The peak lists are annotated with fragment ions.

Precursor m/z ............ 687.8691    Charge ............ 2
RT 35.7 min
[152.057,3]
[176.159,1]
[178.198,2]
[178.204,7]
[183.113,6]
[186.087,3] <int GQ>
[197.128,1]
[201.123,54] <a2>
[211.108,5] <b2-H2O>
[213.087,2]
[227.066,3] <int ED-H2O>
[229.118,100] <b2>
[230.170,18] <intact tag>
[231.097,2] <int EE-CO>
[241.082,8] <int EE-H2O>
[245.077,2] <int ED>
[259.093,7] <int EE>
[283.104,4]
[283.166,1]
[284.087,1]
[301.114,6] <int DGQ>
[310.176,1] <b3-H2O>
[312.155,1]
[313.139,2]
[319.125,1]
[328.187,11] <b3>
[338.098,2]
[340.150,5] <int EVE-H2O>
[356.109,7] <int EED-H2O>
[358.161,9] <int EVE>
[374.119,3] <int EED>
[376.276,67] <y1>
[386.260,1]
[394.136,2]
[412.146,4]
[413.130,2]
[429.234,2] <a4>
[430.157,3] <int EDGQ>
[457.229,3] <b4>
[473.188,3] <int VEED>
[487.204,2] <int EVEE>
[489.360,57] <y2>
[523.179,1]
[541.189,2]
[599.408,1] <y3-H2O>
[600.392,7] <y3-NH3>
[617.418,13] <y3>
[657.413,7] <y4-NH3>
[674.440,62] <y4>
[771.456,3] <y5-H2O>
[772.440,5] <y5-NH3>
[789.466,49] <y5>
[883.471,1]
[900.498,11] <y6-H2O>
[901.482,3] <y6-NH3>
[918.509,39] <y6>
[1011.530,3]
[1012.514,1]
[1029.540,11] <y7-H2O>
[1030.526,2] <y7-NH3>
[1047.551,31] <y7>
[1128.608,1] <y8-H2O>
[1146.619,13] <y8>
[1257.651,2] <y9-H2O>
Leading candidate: VEVEEDGQLK(+229.16) (0.99)
Modifications: a TMT 6/10/11-plex tag on K10
Molecular formula: C56[13C]4H100N13[15N]O22
Theoretical neutral mass: 1373.7241 Da
Share of listed intensity explained: 92%
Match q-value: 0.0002
Measured neutral mass: 1373.724 Da

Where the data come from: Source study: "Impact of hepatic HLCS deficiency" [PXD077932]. Sample source (organism): Mus musculus. Recorded for this sample: run type: fraction series; material: liver; genotype: Hlcs floxed; time: 24 h fasted; tmt mix: eGFP-injected control and iCre-injected Hlcs liver knockout; fraction: 18. Protein digestion was performed with trypsin. Spectra were acquired by HCD fragmentation; the instrument was Orbitrap Fusion Lumos.